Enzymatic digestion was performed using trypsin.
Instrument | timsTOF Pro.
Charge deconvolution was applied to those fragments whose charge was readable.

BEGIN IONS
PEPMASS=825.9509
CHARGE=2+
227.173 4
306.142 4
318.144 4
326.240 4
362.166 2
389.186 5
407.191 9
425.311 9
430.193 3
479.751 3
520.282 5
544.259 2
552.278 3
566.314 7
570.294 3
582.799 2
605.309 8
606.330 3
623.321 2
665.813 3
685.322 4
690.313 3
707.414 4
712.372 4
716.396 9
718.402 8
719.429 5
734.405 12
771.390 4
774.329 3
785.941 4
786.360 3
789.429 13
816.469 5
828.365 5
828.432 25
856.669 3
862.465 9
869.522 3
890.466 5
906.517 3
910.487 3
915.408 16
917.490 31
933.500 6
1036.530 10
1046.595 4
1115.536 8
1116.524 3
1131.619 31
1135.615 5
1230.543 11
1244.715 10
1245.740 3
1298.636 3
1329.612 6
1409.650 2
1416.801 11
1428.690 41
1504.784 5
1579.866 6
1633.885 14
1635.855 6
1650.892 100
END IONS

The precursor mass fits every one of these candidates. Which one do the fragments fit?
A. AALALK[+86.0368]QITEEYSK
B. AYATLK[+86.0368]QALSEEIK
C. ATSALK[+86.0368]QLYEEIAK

Candidate B: AYATLK[+86.0368]QALSEEIK. Looking at matched b and y ions, we get 2 for A, 17 for B and 2 for C.

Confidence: 0.90
Fragment assignments: 306.142 [b3+], 389.186 [b4-H2O+], 407.191 [b4+], 520.282 [b5+], 566.314 [y9++], 605.309 [y5+], 623.321 [b11-NH3++], 716.396 [b6-H2O+], 718.402 [y6+], 734.405 [b6+], 789.429 [y7+], 862.465 [b7+], 917.490 [y8+], 933.500 [b8+], 1046.595 [b9+], 1131.619 [y9+], 1244.715 [y10+], 1416.801 [y12+], 1504.784 [b13+], 1579.866 [y13+], 1650.892 [p+]